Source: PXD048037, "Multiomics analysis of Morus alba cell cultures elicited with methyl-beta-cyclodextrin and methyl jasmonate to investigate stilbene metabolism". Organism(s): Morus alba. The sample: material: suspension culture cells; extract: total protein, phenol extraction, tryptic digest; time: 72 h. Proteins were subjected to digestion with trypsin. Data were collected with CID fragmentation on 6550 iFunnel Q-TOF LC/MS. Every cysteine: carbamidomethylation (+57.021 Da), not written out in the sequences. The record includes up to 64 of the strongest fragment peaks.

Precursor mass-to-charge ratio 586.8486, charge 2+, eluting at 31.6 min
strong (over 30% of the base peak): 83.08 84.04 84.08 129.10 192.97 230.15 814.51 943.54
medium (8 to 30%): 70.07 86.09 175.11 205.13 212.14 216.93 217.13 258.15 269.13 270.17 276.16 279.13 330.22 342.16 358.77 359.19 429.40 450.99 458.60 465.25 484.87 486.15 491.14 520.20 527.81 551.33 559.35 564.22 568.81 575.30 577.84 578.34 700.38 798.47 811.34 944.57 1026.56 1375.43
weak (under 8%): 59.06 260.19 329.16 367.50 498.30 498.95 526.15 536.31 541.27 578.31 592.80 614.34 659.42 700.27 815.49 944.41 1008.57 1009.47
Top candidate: TKEGVVLAVEK, probability 99%
Mass error: +1.2 ppm; Intensity explained: 48%; Protein: Proteasome subunit alpha type (L484_024735, W9RD00); Position in protein: 52-62
Ion assignments:
immonium E-H2O: 84.04
immonium K-NH3: 84.08
y1-H2O: 129.10
b2-H2O: 212.14
b2: 230.15
b5 2+: 258.15
y2: 276.16
b3-NH3: 342.16
b3: 359.19
y10-NH3 2+: 527.81
y10 2+: 536.31
y5: 559.35
precursor-H2O 2+: 577.84
precursor-NH3 2+: 578.34
b6: 614.34
b8: 798.47
y8: 814.51
y9: 943.54
b10-H2O: 1008.57